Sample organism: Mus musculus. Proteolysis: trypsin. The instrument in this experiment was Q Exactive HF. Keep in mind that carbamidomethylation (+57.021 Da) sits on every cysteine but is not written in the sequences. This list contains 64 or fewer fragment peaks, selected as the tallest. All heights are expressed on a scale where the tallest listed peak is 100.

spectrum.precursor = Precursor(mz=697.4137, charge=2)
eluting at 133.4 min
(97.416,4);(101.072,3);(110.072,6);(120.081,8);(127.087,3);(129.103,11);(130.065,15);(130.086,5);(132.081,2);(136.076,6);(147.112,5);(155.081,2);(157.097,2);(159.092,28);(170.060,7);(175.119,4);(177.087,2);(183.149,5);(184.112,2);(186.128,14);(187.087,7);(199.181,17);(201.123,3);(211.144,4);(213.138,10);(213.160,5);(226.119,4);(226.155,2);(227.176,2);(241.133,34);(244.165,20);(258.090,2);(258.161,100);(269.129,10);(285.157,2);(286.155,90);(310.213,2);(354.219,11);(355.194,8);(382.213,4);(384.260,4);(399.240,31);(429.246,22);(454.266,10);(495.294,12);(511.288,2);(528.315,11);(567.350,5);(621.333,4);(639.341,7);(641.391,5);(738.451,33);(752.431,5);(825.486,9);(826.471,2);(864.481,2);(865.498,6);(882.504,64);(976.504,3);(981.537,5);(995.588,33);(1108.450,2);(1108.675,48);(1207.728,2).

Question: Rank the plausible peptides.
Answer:
- WVLIGSPLVGQPK 99%

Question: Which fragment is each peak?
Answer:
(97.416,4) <unknown>;(101.072,3) <immonium Q>;(110.072,6) <unknown>;(120.081,8) <unknown>;(127.087,3) <unknown>;(129.103,11) <y1-H2O>;(130.065,15) <unknown>;(130.086,5) <y1-NH3>;(132.081,2) <unknown>;(136.076,6) <unknown>;(147.112,5) <y1>;(155.081,2) <unknown>;(157.097,2) <int(VG)>;(159.092,28) <immonium W>;(170.060,7) <unknown>;(175.119,4) <unknown>;(177.087,2) <unknown>;(183.149,5) <int(PL-CO)>;(184.112,2) <unknown>;(186.128,14) <unknown>;(187.087,7) <unknown>;(199.181,17) <int(LI-CO)>;(201.123,3) <unknown>;(211.144,4) <int(PL)>;(213.138,10) <unknown>;(213.160,5) <int(VL)>;(226.119,4) <int(QP)>;(226.155,2) <y2-H2O>;(227.176,2) <int(LI)>;(241.133,34) <unknown>;(244.165,20) <y2>;(258.090,2) <unknown>;(258.161,100) <a2>;(269.129,10) <unknown>;(285.157,2) <int(VGQ)>;(286.155,90) <b2>;(310.213,2) <int(PLV)>;(354.219,11) <unknown>;(355.194,8) <y3-NH3>;(382.213,4) <unknown>;(384.260,4) <unknown>;(399.240,31) <b3>;(429.246,22) <y4>;(454.266,10) <unknown>;(495.294,12) <int(PLVGQ)>;(511.288,2) <y5-NH3>;(528.315,11) <y5>;(567.350,5) <unknown>;(621.333,4) <unknown>;(639.341,7) <unknown>;(641.391,5) <unknown>;(738.451,33) <y7>;(752.431,5) <unknown>;(825.486,9) <y8>;(826.471,2) <unknown>;(864.481,2) <unknown>;(865.498,6) <unknown>;(882.504,64) <y9>;(976.504,3) <unknown>;(981.537,5) <unknown>;(995.588,33) <y10>;(1108.450,2) <unknown>;(1108.675,48) <y11>;(1207.728,2) <unknown>.

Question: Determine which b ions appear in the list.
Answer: b2 and b3.

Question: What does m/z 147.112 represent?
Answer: m/z 147.112 is labelled y1, which refers to the last residue (K), charge 1+.

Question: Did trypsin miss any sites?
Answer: Missed cleavages: none.

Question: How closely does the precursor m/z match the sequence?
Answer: Referenced to the computed m/z of 697.4137, the error is -0.1 ppm.